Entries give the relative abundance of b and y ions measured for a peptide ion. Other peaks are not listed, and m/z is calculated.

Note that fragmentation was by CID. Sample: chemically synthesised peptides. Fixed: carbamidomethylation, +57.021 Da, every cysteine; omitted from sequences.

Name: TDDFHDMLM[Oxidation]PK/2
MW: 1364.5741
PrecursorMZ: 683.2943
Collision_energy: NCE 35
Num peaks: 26
217.082 6 b2
244.166 29 y2
308.622 3 b5++
332.109 26 b3
391.201 23 y3
431.655 6 b7++
444.209 37 y7++
479.177 14 b4
488.197 9 b8++
504.285 11 y4
517.744 57 y8++
561.715 6 b9++
575.257 100 y9++
610.242 26 b10++
616.236 29 b5
632.770 20 y10++
635.326 43 y5
731.263 23 b6
750.352 69 y6
862.304 14 b7
887.411 54 y7
975.388 20 b8
1034.480 14 y8
1122.423 51 b9
1149.507 6 y9
1219.476 17 b10

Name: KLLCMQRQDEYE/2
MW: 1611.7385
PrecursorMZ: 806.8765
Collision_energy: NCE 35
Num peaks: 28
242.186 1 b2
311.124 6 y2
355.270 5 b3
387.704 2 b6++
440.166 1 y3
465.754 2 b7++
515.301 3 b4
529.784 5 b8++
555.193 1 y4
587.297 47 b9++
629.745 7 y9++
646.341 7 b5
651.818 71 b10++
683.252 3 y5
686.287 2 y10++
733.350 100 b11++
742.829 14 y11++
774.400 8 b6
839.353 18 y6
930.501 12 b7
967.412 12 y7
1058.560 7 b8
1098.452 19 y8
1173.587 19 b9
1258.483 27 y9
1302.629 9 b10
1371.567 31 y10
1484.651 15 y11

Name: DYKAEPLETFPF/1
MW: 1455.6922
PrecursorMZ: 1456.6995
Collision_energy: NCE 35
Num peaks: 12
607.272 6 b5
704.325 2 b6
817.409 7 b7
850.435 19 y7
946.452 20 b8
979.477 3 y8
1047.499 19 b9
1050.514 2 y9
1178.609 8 y10
1194.568 100 b10
1291.620 5 b11
1341.672 45 y11